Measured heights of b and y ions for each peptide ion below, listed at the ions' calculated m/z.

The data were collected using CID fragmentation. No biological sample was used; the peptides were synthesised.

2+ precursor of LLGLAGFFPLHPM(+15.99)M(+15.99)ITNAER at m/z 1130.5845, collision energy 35
489.242/6 "y4"
590.289/6 "y5"
616.282/4 "y10++"
672.408/8 "b7"
703.373/6 "y6"
721.350/6 "y12++"
794.884/9 "y13++"
819.476/19 "b8"
850.409/4 "y7"
868.418/9 "y14++"
886.467/4 "b16++"
896.929/13 "y15++"
916.529/6 "b9"
932.448/8 "y16++"
943.489/4 "b17++"
979.007/4 "b18++"
988.990/4 "y17++"
997.444/6 "y8"
1017.500/11 "y18++"
1029.613/13 "b10"
1043.529/6 "b19++"
1074.042/8 "y19++"
1094.497/77 "y9"
1166.672/100 "b11"
1231.556/34 "y10"
1263.725/4 "b12"
1344.640/4 "y11"
1410.760/4 "b13"
1441.693/75 "y12"
1557.796/2 "b14"
1588.761/23 "y13"
1670.880/4 "b15"
1735.829/2 "y14"
1792.851/8 "y15"
1863.888/2 "y16"

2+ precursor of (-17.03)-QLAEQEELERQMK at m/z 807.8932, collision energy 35
278.153/9 "y2"
296.160/10 "b3"
402.723/2 "y6++"
406.212/8 "y3"
425.203/21 "b4"
467.245/3 "y7++"
531.766/4 "y8++"
553.262/16 "b5"
562.313/100 "y4"
595.795/31 "y9++"
605.291/8 "b10++"
660.317/31 "y10++"
669.320/4 "b11++"
682.304/56 "b6"
691.356/53 "y5"
695.835/37 "y11++"
734.840/4 "b12++"
752.377/3 "y12++"
811.347/9 "b7"
924.431/8 "b8"
933.482/64 "y7"
1053.474/4 "b9"
1062.525/50 "y8"
1190.583/15 "y9"
1209.575/33 "b10"
1319.626/4 "y10"
1337.633/43 "b11"
1468.674/44 "b12"

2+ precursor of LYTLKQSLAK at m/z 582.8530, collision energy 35
218.150/6 "y2"
277.155/17 "b2"
331.234/3 "y3"
337.713/3 "y6++"
378.202/22 "b3"
394.255/2 "y7++"
418.266/14 "y4"
444.779/100 "y8++"
474.282/2 "b8++"
491.286/4 "b4"
509.800/5 "b9++"
526.311/48 "y9++"
546.325/31 "y5"
619.381/2 "b5"
674.420/49 "y6"
747.440/8 "b6"
787.504/34 "y7"
834.472/4 "b7"
888.551/90 "y8"
947.556/12 "b8"
1018.593/24 "b9"
1051.615/3 "y9"

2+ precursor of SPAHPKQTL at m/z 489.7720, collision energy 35
185.092/6 "b2"
233.150/16 "y2"
256.129/9 "b3"
361.208/6 "y3"
362.211/29 "y6++"
373.701/6 "b7++"
393.188/65 "b4"
397.730/44 "y7++"
424.225/70 "b8++"
446.256/17 "y8++"
586.356/100 "y5"
618.336/15 "b6"
723.415/25 "y6"
746.394/8 "b7"
794.452/10 "y7"
847.442/2 "b8"

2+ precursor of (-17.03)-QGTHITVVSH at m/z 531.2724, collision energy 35
156.077/32 "y1"
169.061/2 "b2"
243.109/53 "y2"
260.629/1 "b5++"
270.108/1 "b3"
342.177/31 "y3"
360.687/1 "b7++"
396.722/17 "y7++"
407.167/72 "b4"
410.222/3 "b8++"
441.246/22 "y4"
447.246/11 "y8++"
453.738/2 "b9++"
475.756/8 "y9++"
520.251/76 "b5"
542.293/67 "y5"
621.299/22 "b6"
655.377/47 "y6"
720.367/44 "b7"
792.436/6 "y7"
819.436/100 "b8"
906.468/62 "b9"

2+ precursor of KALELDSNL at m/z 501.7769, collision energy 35
200.139/4 "b2"
246.145/12 "y2"
278.179/2 "b5++"
313.223/21 "b3"
333.177/18 "y3"
335.692/2 "b6++"
379.208/3 "b7++"
436.230/50 "b8++"
442.266/51 "b4"
448.204/61 "y4"
555.350/100 "b5"
561.288/39 "y5"
670.377/41 "b6"
690.330/19 "y6"
757.409/23 "b7"
803.415/16 "y7"
871.452/87 "b8"
874.452/2 "y8"

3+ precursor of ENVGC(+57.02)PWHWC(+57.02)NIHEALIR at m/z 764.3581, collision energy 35
244.093/5 "b2"
343.161/1 "b3"
369.716/5 "y6++"
400.183/3 "b4"
401.287/3 "y3"
426.259/3 "y7++"
472.324/7 "y4"
483.280/2 "y8++"
560.213/4 "b5"
563.295/7 "y9++"
583.745/2 "b9++"
601.367/14 "y5"
656.335/15 "y10++"
657.266/3 "b6"
663.761/2 "b10++"
720.782/8 "b11++"
724.864/26 "y11++"
738.426/23 "y6"
817.904/6 "y12++"
843.345/1 "b7"
845.854/3 "b13++"
851.510/2 "y7"
866.430/100 "y13++"
910.375/5 "b14++"
945.894/2 "b15++"
946.446/19 "y14++"
965.553/4 "y8"
974.957/76 "y15++"
980.404/3 "b8"
1002.436/3 "b16++"
1024.491/21 "y16++"
1058.978/5 "b17++"
1081.512/1 "y17++"
1125.583/3 "y9"
1166.484/3 "b9"
1311.663/2 "y10"

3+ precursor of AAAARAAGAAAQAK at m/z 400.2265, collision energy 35
143.081/5 "b2"
214.119/2 "b3"
256.651/1 "b6++"
285.156/1 "b4"
356.198/1 "b9++"
379.711/2 "y9++"
457.762/9 "y10++"
493.281/18 "y11++"
528.799/100 "y12++"
564.318/5 "y13++"

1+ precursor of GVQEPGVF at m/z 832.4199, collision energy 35
265.155/1 "y2"
414.198/3 "b4"
419.229/67 "y4"
511.251/4 "b5"
548.271/4 "y5"
568.273/3 "b6"
667.341/100 "b7"
676.330/9 "y6"
775.398/1 "y7"